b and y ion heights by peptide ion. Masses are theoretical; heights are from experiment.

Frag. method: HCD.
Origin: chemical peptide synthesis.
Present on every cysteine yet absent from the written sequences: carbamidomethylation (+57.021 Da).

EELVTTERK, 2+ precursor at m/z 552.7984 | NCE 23
259.092 36 b2+
303.214 14 y2+
372.177 36 b3+
423.756 43 y7++
471.245 14 b4+
488.277 14 y8++
533.304 21 y4+
634.352 100 y5+
733.420 50 y6+
846.504 29 y7+

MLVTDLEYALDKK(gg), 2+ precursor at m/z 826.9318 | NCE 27
245.132 98 b2+
261.156 15 y1+
344.200 34 b3+
389.251 24 y2+
445.248 11 b4+
504.278 32 y3+
560.275 16 b5+
617.362 31 y4+
655.335 14 y10++
673.359 9 b6+
688.399 40 y5+
704.870 27 y11++
802.401 17 b7+
851.462 73 y6+
965.465 5 b8+
980.505 62 y7+
1036.502 9 b9+
1093.589 38 y8+
1208.616 45 y9+
1309.663 100 y10+
1408.732 36 y11+

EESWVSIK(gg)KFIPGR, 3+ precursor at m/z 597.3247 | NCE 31
165.100 1 y3++
175.119 4 y1+
232.140 1 y2+
259.092 11 b2+
329.193 49 y3+
346.124 3 b3+
359.224 4 y6++
442.277 12 y4+
480.293 21 y7++
536.835 13 y8++
580.351 100 y9++
589.346 20 y5+
629.885 82 y10++
717.441 16 y6+
722.925 24 y11++
766.441 62 y12++
830.962 5 y13++
959.578 9 y7+
1159.695 6 y9+